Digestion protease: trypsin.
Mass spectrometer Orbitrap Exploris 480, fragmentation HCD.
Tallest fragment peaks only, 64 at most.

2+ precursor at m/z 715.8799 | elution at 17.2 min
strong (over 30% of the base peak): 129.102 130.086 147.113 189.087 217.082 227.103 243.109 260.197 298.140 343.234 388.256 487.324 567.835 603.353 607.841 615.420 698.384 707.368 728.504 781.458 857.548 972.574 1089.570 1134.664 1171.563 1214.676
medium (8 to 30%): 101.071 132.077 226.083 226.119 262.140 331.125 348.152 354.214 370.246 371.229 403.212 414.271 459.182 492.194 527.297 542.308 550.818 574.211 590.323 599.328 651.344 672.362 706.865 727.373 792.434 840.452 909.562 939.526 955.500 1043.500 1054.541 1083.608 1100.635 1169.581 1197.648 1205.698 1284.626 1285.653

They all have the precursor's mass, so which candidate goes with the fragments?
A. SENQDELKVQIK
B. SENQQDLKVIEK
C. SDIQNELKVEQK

(A)
b and y ions matched: 19 for A, 11 for B and 3 for C.

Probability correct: 0.99
Annotation: 101.071 imm(Q), 129.102 y1-H2O, 130.086 y1-NH3, 147.113 y1, 189.087 a2, 217.082 b2, 243.109 int. NQ, 260.197 y2, 331.125 b3, 370.246 y3-H2O, 371.229 y3-NH3, 388.256 y3, 459.182 b4, 487.324 y4, 542.308 y9-NH3++, 550.818 y9++, 574.211 b5, 599.328 y10-NH3++, 607.841 y10++, 615.420 y5, 672.362 y11++, 707.368 parent-NH3++, 728.504 y6, 857.548 y7, 972.574 y8, 1043.500 b9, 1083.608 y9-NH3, 1100.635 y9, 1171.563 b10, 1197.648 y10-NH3, 1214.676 y10
Apparently also in the isolation window: GRVVDAEIVDDDK/2 at m/z 715.86, with 262.140 y2, 492.194 y4, 527.297 b5, 727.373 b7, 840.452 b8, 939.526 b9, 1169.581 b11